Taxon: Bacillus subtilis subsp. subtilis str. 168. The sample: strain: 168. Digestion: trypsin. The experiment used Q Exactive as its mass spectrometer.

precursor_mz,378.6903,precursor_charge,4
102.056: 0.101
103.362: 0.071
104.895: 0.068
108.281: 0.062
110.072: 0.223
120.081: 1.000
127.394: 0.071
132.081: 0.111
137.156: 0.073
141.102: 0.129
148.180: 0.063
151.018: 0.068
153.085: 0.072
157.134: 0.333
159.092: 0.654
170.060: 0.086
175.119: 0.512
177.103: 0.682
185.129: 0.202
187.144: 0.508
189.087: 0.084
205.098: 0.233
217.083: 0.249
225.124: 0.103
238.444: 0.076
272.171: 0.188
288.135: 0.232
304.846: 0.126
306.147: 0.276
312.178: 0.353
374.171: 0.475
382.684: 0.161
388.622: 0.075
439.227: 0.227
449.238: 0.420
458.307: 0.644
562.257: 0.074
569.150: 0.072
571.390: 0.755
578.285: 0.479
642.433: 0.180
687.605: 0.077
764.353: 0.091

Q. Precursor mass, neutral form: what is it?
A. 1510.732 Da [(m/z − 1.00728) × 4].

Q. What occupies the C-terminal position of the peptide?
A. Arginine, i.e. R.

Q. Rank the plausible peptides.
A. GFTLSELWEHHR
Reliability: firm, 99%

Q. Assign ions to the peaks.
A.
ion	m/z
y1+ +R	175.12
y2+ +H	312.18
y3+ +H	449.24
y3++	225.12
y4+ +E	578.29
y5+ +W	764.35
y5++	382.68
y6++ +L	439.23
b2+ +GF	205.10
b3+ +T	306.15
y5-NH3++	374.17
b3-H2O+	288.14
a2+	177.10
int(SE-CO)	189.09
int(SE)	217.08
immonium E	102.06
immonium H	110.07
immonium F	120.08
immonium W	159.09

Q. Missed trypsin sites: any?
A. Count: 0.

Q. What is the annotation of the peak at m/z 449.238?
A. The signal at m/z 449.238 is annotated y3+: the last 3 residues (HHR), charge 1+.

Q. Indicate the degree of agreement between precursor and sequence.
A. Calculation gives m/z 378.6902, hence an error of +0.3 ppm.